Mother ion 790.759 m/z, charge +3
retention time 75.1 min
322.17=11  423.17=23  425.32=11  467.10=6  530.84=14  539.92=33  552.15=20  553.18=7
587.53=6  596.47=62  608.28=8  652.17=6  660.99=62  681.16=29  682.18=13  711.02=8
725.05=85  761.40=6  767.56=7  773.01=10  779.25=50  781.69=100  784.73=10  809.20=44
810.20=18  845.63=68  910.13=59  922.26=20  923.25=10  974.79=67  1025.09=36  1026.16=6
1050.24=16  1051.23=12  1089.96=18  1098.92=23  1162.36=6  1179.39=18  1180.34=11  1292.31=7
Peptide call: [TMT6plex]-HLQLQTQLEQLQEETFR, probability 0.99
Elemental formula: C101[13C]4H169N28[15N]O33; Monoisotopic mass: 2369.2542 Da; Matched intensity: 90%; Bond coverage: 13 of 16; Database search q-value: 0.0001; Protein: Protein Hook homolog 3 (Hook3, Q8BUK6)
Peak annotations:
y2 322.17
y3 423.17
b5(2+) 425.32
b7-H2O(2+) 530.84
b7(2+) 539.92
y4 552.15
y4 13C 553.18
b8(2+) 596.47
b3 608.28
b9(2+) 660.99
y5 681.16
y5 13C 682.18
y11(2+) 711.02
b10(2+) 725.05
y12(2+) 761.40
b11(2+) 781.69
precursor-H2O(3+) 784.73
y6 809.20
y6 13C 810.20
b12(2+) 845.63
b13(2+) 910.13
y7 922.26
y7 13C 923.25
b14(2+) 974.79
b15(2+) 1025.09
y8 1050.24
y8 13C 1051.23
b16-NH3(2+) or b16-H2O(2+) 1089.96
b16(2+) 1098.92
y9-NH3 1162.36
y9 1179.39
y9 13C 1180.34

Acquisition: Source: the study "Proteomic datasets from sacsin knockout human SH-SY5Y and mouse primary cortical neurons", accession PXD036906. The sample material stems from Mus musculus. Protease used: trypsin. Fragmentation method: CID. Fragment masses are of low resolution, good to about 0.5 m/z.